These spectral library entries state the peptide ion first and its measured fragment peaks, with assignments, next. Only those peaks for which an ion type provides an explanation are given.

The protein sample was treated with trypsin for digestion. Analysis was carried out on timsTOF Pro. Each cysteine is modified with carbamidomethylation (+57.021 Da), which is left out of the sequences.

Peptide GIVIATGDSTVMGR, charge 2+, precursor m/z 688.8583
270.179 <290> = b3
284.196 <30> = internal-VIA
345.135 <20> = internal-ATGD
355.266 <60> = a4
363.177 <75> = y3
383.261 <157> = b4
426.301 <139> = a5
454.298 <130> = b5
462.208 <41> = y9++
462.240 <56> = y4
488.724 <24> = y10-H2O++
527.351 <28> = a6
537.334 <28> = b6-H2O
545.267 <86> = y11-H2O++
554.270 <45> = y11++
555.347 <72> = b6
563.289 <61> = y5
594.358 <29> = b7-H2O
594.801 <60> = y12-H2O++
650.323 <307> = y6
679.849 <66> = precursor-H2O++
765.346 <196> = y7
804.364 <19> = y8-H2O
822.368 <738> = y8
905.404 <23> = y9-H2O
923.417 <788> = y9
976.441 <112> = y10-H2O
977.442 <112> = y10-H2O isotope
994.451 <999> = y10
1090.514 <18> = y11-NH3
1107.537 <342> = y11
1206.605 <60> = y12
Certainty: confident, 99%

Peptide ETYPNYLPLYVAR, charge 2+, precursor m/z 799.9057
345.221 <144> = y3
375.162 <217> = internal-YPN
376.151 <85> = b3-H2O
488.243 <124> = internal-PNYL
594.817 <45> = y10-NH3++
603.329 <727> = y10++
604.343 <48> = y5-NH3
676.348 <51> = y11-NH3++
684.864 <213> = y11++
685.367 <234> = y11++ isotope
718.419 <999> = y6
750.304 <134> = b6-H2O
831.502 <329> = y7
881.396 <99> = b7
994.568 <59> = y8
1108.607 <143> = y9
1188.636 <68> = y10-NH3
1205.653 <288> = y10
1206.658 <290> = y10 isotope
Certainty: confident, 99%

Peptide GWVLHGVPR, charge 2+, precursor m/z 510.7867
216.107 <83> = a2
244.104 <33> = b2
283.162 <94> = y5++
294.151 <125> = internal-HGV
339.705 <42> = y6++
343.170 <123> = b3
428.256 <567> = y4
438.252 <33> = b4-H2O
473.756 <30> = y8-NH3++
548.282 <82> = y5-NH3
565.313 <999> = y5
593.309 <42> = b5
678.399 <559> = y6
777.466 <238> = y7
Certainty: confident, 98%

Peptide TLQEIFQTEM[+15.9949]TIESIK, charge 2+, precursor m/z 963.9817
260.194 <168> = y2
343.196 <477> = b3
344.180 <166> = internal-TIE
472.234 <999> = b4
476.270 <287> = y4
567.308 <337> = b5-H2O
690.396 <169> = y6
714.370 <175> = b6-H2O
732.383 <325> = b6
847.912 <168> = y14-H2O++
856.928 <187> = y14++
860.449 <399> = b7
955.465 <273> = precursor-NH3++
961.486 <266> = b8
1067.534 <168> = y9
1195.583 <242> = y10
Certainty: confident, 99%